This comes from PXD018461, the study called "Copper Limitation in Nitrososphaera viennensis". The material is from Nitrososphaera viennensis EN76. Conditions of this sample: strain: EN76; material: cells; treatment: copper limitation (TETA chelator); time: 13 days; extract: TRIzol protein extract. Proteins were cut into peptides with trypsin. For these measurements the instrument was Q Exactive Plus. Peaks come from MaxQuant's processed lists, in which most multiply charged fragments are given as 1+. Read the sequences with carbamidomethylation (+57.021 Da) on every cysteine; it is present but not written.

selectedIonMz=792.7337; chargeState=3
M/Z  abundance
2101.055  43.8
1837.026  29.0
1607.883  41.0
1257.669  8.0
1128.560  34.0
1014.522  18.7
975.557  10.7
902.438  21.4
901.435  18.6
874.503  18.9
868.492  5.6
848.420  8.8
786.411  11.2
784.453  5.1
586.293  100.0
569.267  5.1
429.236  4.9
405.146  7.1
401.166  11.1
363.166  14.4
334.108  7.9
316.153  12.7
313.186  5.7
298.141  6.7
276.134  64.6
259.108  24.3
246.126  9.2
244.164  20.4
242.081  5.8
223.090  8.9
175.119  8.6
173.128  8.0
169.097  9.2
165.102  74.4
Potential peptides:
1) FQSMDAVDILKNIDTVPENAR | strong, 90%
Calculated mass: 2375.1791 Da
Precursor error: +0.1 ppm
Intensity explained: 58%
Source protein: Superoxide dismutase (sodA, A0A060HP82)
Order not shown by the fragments: F1-Q2, M4-K11, T15-V16, P17-A20
Annotation:
- 175.119: y1
- 259.108: b2-NH3
- 276.134: b2
- 334.108: SMD internal
- 363.166: b3
- 401.166: DAVD internal
- 405.146: SMDA internal
- 429.236: IDTV internal
- 569.267: y5-NH3
- 586.293: y5
- 786.411: y7
- 901.435: y8
- 902.438: y8 iso1
- 1014.522: y9
- 1128.560: y10
- 2101.055: y19